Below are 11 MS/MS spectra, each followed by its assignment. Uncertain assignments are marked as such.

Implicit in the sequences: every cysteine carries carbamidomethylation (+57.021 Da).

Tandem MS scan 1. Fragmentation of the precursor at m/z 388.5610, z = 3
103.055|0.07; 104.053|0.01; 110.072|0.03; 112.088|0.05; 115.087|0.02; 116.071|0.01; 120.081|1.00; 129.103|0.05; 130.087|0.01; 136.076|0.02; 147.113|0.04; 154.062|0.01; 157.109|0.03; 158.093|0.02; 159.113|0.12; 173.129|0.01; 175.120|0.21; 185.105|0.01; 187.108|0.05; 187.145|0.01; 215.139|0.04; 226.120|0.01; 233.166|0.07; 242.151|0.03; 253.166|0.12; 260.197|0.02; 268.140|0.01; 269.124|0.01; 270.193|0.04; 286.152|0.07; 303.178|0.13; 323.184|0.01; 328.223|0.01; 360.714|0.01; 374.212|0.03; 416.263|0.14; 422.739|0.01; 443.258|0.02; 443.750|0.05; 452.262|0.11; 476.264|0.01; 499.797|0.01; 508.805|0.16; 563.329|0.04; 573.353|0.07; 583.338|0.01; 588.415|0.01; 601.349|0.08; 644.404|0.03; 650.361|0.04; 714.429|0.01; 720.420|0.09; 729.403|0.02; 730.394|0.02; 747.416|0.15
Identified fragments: {"175.120": "y1+", "303.178": "y2+", "416.263": "y3+", "563.329": "y4+", "650.361": "y5+", "747.416": "y6+", "374.212": "y6++", "452.262": "y7++", "508.805": "y8++", "601.349": "b5+", "157.109": "y1-H2O+", "158.093": "y1-NH3+", "286.152": "y2-NH3+", "729.403": "y6-H2O+", "443.258": "y7-H2O++", "443.750": "y7-NH3++", "499.797": "y8-H2O++", "583.338": "b5-H2O+", "422.739": "b7-NH3++", "233.166": "a2+", "573.353": "a5+", "242.151": "internal LQ", "270.193": "internal IR", "112.088": "Imm-R-NH3", "120.081": "Imm-F"}
Possible identities:
#1 FIRPSFLQR (99%)
From protein: Mito ribosomal protein S22 (NCU00599, Q7SI52) | Position in protein: 604-612 | Organism: Neurospora crassa | Observed mass: 1162.661 Da

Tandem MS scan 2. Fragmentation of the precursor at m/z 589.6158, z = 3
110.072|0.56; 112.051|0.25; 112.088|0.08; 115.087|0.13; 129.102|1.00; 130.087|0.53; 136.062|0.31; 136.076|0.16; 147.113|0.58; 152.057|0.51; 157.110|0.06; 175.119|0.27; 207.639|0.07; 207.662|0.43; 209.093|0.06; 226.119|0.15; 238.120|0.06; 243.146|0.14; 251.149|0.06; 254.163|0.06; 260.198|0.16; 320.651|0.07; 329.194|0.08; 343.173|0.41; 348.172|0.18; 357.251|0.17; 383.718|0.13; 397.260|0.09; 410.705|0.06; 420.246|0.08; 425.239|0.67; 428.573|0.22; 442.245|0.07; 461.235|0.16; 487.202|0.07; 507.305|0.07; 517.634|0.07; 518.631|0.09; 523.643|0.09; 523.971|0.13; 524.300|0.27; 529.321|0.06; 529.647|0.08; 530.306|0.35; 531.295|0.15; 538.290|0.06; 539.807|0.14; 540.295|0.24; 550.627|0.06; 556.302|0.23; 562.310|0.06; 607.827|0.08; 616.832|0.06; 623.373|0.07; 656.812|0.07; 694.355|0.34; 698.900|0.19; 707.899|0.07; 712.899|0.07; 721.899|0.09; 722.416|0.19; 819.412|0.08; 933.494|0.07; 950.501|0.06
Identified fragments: {"147.113": "y1+", "260.198": "y2+", "357.251": "y3+", "410.705": "y7++", "343.173": "b3+", "442.245": "b4+", "383.718": "b7++", "129.102": "y1-H2O+", "130.087": "y1-NH3+", "722.416": "y7-H3PO4+", "425.239": "b8-H3PO4++", "656.812": "b12-H3PO4++", "112.088": "Imm-R-NH3"}
Possible identities:
#1 RADVPART(ph)PQAS(ph)PLK (99%)
From protein: histone acetyltransferase (NCU09825, Q7S1R7) | Position in protein: 410-424 | Organism: Neurospora crassa | Observed mass: 1765.826 Da

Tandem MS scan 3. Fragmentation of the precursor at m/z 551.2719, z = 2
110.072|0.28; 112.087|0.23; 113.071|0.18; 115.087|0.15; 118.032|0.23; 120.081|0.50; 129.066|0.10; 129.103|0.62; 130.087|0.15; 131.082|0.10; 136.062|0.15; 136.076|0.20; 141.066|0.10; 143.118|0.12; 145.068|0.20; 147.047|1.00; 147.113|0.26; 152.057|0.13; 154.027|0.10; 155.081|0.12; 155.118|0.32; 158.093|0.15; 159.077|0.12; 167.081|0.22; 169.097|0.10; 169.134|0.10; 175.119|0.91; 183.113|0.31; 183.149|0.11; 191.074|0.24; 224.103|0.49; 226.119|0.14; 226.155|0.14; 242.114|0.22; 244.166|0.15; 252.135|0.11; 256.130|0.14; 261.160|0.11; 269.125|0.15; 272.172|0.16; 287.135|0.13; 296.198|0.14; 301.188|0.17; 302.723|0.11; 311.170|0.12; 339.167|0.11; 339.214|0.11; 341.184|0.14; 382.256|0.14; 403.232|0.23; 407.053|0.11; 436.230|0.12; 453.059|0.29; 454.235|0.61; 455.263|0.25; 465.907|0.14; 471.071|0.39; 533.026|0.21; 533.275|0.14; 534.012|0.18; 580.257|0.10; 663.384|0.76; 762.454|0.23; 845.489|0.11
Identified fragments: {"175.119": "y1+", "403.232": "y3+", "663.384": "y5+", "762.454": "y6+", "159.077": "b2+", "158.093": "y1-NH3+", "287.135": "y2-NH3+", "533.275": "y4-NH3+", "845.489": "y7-H3PO4+", "141.066": "b2-H2O+", "242.114": "b3-H3PO4+", "341.184": "b4-H3PO4+", "131.082": "a2+", "112.087": "Imm-R-NH3", "120.081": "Imm-F"}
Possible identities:
#1 AST(ph)VIFVER (90%)
#2 AS(ph)TVIFVER (10%)
From protein: Transcription factor Iwr1 domain-containing protein (NCU06248, Q7SBQ9) | Position in protein: 136-144 | Organism: Neurospora crassa | Observed mass: 1100.529 Da

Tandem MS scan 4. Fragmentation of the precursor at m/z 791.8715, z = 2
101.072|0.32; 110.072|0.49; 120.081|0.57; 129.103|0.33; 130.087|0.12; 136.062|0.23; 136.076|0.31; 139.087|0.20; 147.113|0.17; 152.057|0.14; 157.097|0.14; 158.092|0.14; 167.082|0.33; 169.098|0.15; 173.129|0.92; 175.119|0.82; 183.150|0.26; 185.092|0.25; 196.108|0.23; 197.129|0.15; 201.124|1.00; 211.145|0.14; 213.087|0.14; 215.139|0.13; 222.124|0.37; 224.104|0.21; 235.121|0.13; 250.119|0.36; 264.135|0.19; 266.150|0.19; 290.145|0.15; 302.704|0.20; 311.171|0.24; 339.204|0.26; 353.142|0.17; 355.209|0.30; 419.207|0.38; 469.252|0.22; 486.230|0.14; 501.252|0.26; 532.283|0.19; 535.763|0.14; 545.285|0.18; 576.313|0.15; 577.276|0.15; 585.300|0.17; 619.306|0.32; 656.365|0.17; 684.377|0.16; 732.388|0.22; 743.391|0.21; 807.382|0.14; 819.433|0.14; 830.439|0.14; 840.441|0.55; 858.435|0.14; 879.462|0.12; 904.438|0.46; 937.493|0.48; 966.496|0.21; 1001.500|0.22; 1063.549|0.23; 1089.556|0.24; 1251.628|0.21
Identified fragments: {"175.119": "y1+", "419.207": "y3+", "532.283": "y4+", "807.382": "y7+", "904.438": "y8+", "1001.500": "y9+", "501.252": "y9++", "201.124": "b2+", "158.092": "y1-NH3+", "355.209": "y3-CH4SO+", "743.391": "y7-CH4SO+", "840.441": "y8-CH4SO+", "937.493": "y9-CH4SO+", "469.252": "y9-CH4SO++", "535.763": "y10-H3PO4++", "173.129": "a2+"}
Possible identities:
#1 SLLTS(ph)PPSGMLPM(ox)R (85%)
#2 SLLT(ph)SPPSGMLPM(ox)R (15%)
From protein: PUM-HD domain-containing protein (NCU16560, V5IR29) | Position in protein: 160-173 | Organism: Neurospora crassa | Observed mass: 1581.728 Da

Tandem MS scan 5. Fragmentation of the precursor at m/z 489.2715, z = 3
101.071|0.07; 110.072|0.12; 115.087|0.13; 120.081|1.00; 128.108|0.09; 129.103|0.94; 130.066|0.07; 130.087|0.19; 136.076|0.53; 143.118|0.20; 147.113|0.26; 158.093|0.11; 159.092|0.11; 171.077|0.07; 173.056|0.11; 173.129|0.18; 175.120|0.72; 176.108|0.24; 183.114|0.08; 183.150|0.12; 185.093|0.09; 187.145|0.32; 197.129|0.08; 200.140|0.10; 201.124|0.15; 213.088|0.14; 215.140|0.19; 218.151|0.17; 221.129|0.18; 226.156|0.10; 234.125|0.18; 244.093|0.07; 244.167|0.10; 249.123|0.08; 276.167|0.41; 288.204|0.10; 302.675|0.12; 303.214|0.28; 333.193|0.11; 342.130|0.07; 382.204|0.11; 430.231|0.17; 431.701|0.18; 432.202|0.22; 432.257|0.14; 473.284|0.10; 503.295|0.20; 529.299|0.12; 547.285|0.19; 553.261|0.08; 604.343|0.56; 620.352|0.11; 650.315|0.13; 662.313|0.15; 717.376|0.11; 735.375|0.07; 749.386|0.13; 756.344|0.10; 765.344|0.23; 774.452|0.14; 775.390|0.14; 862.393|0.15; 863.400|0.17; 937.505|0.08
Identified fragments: {"175.120": "y1+", "303.214": "y2+", "432.257": "y3+", "503.295": "y4+", "604.343": "y5+", "302.675": "y5++", "774.452": "y7+", "937.505": "y8+", "529.299": "b5+", "749.386": "b7+", "158.093": "y1-NH3+", "430.231": "internal TAEK", "136.076": "Imm-Y"}
Possible identities:
#1 KTLADYGITAEKR (99%)
From protein: Probable electron transfer flavoprotein subunit beta (NCU07733, Q7S8Q8) | Position in protein: 210-222 | Organism: Neurospora crassa | Observed mass: 1464.793 Da

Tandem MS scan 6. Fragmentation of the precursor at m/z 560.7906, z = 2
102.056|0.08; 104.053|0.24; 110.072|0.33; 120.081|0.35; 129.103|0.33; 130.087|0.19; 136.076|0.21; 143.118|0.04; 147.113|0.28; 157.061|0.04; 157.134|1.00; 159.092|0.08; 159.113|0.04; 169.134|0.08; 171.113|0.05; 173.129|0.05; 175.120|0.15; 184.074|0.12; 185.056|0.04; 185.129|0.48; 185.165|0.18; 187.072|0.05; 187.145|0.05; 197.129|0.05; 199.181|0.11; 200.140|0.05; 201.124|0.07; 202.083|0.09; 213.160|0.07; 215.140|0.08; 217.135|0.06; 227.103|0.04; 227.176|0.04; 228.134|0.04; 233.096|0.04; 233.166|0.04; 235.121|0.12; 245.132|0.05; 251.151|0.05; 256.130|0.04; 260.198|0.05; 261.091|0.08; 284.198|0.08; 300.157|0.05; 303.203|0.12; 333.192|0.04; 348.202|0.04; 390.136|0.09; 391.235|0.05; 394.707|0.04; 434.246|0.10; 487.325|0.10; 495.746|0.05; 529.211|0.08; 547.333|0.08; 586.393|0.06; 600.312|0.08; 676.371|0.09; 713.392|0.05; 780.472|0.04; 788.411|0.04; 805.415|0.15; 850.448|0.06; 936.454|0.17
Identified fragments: {"147.113": "y1+", "303.203": "y3+", "434.246": "y4+", "547.333": "y5+", "676.371": "y6+", "805.415": "y7+", "936.454": "y8+", "185.129": "b2+", "129.103": "y1-H2O+", "130.087": "y1-NH3+", "157.134": "a2+", "390.136": "internal MEE", "102.056": "Imm-E", "104.053": "Imm-M"}
Possible identities:
#1 ALMEELMGVK (99%)
From protein: Ribosome quality control complex subunit 2 (NCU09191, Q1K6E8) | Position in protein: 880-889 | Organism: Neurospora crassa | Observed mass: 1119.567 Da

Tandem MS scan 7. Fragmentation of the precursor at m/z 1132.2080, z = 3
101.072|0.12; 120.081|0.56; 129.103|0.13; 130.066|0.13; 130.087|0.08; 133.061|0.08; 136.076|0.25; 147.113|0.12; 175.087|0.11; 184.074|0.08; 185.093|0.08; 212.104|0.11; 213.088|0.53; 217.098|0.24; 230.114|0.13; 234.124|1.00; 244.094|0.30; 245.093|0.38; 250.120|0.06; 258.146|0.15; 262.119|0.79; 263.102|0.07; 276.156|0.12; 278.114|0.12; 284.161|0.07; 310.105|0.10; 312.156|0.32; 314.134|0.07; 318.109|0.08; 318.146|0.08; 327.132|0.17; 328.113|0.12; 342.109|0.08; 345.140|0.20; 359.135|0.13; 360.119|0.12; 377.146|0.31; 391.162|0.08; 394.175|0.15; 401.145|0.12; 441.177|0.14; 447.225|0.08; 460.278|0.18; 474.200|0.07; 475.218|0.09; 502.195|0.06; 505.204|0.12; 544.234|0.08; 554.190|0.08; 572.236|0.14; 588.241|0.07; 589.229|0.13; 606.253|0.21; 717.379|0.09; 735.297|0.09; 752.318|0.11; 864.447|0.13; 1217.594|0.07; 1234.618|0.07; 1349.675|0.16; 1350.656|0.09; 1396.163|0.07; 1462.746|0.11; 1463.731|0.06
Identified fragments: {"147.113": "y1+", "276.156": "y2+", "460.278": "y4+", "717.379": "y6+", "864.447": "y7+", "1349.675": "y11+", "1462.746": "y12+", "262.119": "b2+", "377.146": "b3+", "505.204": "b4+", "606.253": "b5+", "129.103": "y1-H2O+", "130.087": "y1-NH3+", "258.146": "y2-H2O+", "130.066": "y2-NH3++", "245.093": "b2-NH3+", "359.135": "b3-H2O+", "360.119": "b3-NH3+", "588.241": "b5-H2O+", "589.229": "b5-NH3+", "234.124": "a2+", "185.093": "internal PD-CO", "212.104": "internal QT-H2O", "213.088": "internal PD", "230.114": "internal QT", "244.094": "internal DQ", "250.120": "internal YN-CO", "263.102": "internal FD", "278.114": "internal YN", "312.156": "internal PDV", "314.134": "internal TPD", "327.132": "internal YY", "345.140": "internal DQT", "391.162": "internal FDQ", "441.177": "internal YNY", "475.218": "internal PDVY", "101.072": "Imm-Q", "120.081": "Imm-F", "136.076": "Imm-Y"}
Possible identities:
#1 NFDQTPDVYNYYGELLLDQNKFQEAIEK (90%)
From protein: Mitochondrial import receptor subunit tom70 (tom70, P23231) | Position in protein: 471-498 | Organism: Neurospora crassa | Observed mass: 3393.602 Da

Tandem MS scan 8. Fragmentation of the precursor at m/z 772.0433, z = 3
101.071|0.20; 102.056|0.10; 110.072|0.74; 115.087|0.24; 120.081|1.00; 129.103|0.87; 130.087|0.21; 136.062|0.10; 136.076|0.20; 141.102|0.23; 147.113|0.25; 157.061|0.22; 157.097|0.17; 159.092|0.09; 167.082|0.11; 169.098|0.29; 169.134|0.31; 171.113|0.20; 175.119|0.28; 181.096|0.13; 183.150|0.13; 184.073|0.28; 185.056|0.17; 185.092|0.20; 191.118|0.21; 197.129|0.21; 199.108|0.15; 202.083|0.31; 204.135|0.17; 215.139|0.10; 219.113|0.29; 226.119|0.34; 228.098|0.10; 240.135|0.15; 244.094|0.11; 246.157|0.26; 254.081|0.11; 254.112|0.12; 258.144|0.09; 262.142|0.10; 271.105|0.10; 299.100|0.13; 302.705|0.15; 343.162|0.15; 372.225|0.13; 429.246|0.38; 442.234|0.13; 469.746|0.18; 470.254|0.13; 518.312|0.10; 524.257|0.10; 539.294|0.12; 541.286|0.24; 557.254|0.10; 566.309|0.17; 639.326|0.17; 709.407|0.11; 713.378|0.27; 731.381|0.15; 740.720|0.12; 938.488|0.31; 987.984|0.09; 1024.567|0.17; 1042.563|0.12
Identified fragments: {"147.113": "y1+", "204.135": "y2+", "518.312": "y4+", "343.162": "y5++", "197.129": "b2+", "442.234": "b5+", "129.103": "y1-H2O+", "130.087": "y1-NH3+", "731.381": "y7-H3PO4+", "1042.563": "y10-H3PO4+", "169.134": "a2+", "240.135": "internal SAV-H2O", "258.144": "internal SAV", "101.071": "Imm-Q", "120.081": "Imm-F", "159.092": "Imm-W"}
Possible identities:
#1 VPSSAVDKDQFPTLGSS(ph)WKGK (40%)
#2 VPSSAVDKDQFPTLGS(ph)SWKGK (40%)
#3 VPSSAVDKDQFPT(ph)LGSSWKGK (5%)
From protein: BTB domain and ankyrin repeat containing protein (NCU04838, Q7S6J7) | Position in protein: 1193-1213 | Organism: Neurospora crassa | Observed mass: 2313.108 Da

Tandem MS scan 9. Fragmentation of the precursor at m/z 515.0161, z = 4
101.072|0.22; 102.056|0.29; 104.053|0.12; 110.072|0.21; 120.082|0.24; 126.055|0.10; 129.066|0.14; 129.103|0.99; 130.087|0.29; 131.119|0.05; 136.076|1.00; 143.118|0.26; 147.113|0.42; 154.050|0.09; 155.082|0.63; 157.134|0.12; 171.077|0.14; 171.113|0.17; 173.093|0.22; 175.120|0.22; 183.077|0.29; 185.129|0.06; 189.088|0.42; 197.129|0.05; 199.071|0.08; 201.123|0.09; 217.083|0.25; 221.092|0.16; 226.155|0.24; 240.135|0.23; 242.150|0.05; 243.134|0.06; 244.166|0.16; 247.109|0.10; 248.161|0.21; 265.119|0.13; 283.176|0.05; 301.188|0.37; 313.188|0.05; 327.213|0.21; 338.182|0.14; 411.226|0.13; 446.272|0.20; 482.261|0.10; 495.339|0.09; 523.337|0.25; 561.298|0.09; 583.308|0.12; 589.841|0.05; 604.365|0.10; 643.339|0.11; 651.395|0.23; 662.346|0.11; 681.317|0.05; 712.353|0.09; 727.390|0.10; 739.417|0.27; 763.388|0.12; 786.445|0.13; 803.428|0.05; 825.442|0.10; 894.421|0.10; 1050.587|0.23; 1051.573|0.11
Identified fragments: {"147.113": "y1+", "248.161": "y2+", "411.226": "y3+", "482.261": "y4+", "583.308": "y5+", "712.353": "y6+", "825.442": "y7+", "1050.587": "y9+", "589.841": "y10++", "739.417": "y13++", "643.339": "y17+++", "129.103": "y1-H2O+", "130.087": "y1-NH3+", "183.077": "b2-H2O+", "102.056": "a1+", "173.093": "a2+", "136.076": "Imm-Y"}
Possible identities:
#1 EASEYGLEKPKLETAYTK (99%)
From protein: Sulfite reductase [NADPH] subunit beta (cys-4, Q7S8U6) | Position in protein: 460-477 | Organism: Neurospora crassa | Observed mass: 2056.035 Da

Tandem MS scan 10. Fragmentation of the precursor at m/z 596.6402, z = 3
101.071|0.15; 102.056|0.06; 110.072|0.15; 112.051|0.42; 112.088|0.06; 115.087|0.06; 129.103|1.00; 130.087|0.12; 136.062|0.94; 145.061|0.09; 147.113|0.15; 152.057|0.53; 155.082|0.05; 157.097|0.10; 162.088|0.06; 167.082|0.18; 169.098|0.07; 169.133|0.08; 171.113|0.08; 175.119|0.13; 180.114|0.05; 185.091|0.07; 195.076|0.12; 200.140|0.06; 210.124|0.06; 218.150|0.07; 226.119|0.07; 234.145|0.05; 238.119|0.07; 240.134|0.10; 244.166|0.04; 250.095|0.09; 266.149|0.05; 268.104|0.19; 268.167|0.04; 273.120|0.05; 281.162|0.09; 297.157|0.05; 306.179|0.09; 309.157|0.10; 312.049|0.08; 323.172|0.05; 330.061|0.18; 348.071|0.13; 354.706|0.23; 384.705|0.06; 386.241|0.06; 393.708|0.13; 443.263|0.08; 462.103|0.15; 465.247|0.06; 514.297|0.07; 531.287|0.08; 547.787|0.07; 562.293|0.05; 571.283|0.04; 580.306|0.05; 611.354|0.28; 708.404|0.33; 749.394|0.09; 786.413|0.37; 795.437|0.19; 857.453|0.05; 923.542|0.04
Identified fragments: {"147.113": "y1+", "218.150": "y2+", "386.241": "y4+", "443.263": "y5+", "514.297": "y6+", "611.354": "y7+", "306.179": "y7++", "708.404": "y8+", "354.706": "y8++", "795.437": "y9+", "145.061": "b2+", "273.120": "b3+", "129.103": "y1-H2O+", "130.087": "y1-NH3+", "200.140": "y2-H2O+", "749.394": "y15-H2O++", "571.283": "b6-H3PO4+", "226.119": "internal PAG", "240.134": "internal PAA", "266.149": "internal PPA", "297.157": "internal AGPA", "323.172": "internal PPAG", "465.247": "internal PAGPAA", "101.071": "Imm-Q"}
Possible identities:
#1 SGQKTS(ph)PVKSPPAGPAAK (85%)
#2 SGQKT(ph)SPVKSPPAGPAAK (15%)
From protein: polynucleotide adenylyltransferase (NCU00538, Q7SDK6) | Position in protein: 1194-1211 | Organism: Neurospora crassa | Observed mass: 1786.899 Da

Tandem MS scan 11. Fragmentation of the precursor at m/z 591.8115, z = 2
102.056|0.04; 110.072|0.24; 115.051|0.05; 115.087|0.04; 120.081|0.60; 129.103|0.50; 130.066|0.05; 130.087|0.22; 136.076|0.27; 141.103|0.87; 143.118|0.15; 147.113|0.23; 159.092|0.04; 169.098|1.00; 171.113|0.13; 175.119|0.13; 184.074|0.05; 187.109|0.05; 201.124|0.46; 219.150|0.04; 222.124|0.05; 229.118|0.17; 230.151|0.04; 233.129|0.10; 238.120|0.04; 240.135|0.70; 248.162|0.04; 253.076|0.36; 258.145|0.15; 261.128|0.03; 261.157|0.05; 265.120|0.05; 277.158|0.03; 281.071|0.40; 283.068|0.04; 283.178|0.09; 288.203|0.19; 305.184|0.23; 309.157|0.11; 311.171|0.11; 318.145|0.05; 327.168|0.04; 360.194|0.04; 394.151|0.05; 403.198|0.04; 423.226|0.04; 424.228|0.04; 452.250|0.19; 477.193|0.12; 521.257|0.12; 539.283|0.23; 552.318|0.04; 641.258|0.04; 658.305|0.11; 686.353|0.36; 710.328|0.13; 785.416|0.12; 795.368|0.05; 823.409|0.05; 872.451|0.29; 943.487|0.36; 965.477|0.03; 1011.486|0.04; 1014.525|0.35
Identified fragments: {"147.113": "y1+", "248.162": "y2+", "305.184": "y3+", "452.250": "y4+", "539.283": "y5+", "686.353": "y6+", "785.416": "y7+", "872.451": "y8+", "943.487": "y9+", "1014.525": "y10+", "169.098": "b2+", "240.135": "b3+", "311.171": "b4+", "129.103": "y1-H2O+", "130.087": "y1-NH3+", "230.151": "y2-H2O+", "222.124": "b3-H2O+", "141.103": "a2+", "283.178": "a4+", "187.109": "internal SV", "258.145": "internal ASV", "327.168": "internal PAAS", "120.081": "Imm-F"}
Possible identities:
#1 APAASVFSFGTK (99%)
From protein: RanBD1 domain-containing protein (NCU06644, Q1K6W4) | Position in protein: 677-688 | Organism: Neurospora crassa | Observed mass: 1181.608 Da

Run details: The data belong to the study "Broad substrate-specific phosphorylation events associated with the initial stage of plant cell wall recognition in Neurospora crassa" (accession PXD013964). Sample origin: Neurospora crassa. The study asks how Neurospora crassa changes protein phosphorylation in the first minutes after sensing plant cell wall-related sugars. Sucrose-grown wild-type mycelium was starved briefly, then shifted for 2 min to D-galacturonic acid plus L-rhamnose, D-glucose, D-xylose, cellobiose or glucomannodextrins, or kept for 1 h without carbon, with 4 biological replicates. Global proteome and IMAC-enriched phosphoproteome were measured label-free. Enzymatic digestion was performed using trypsin. Acquired on Q Exactive.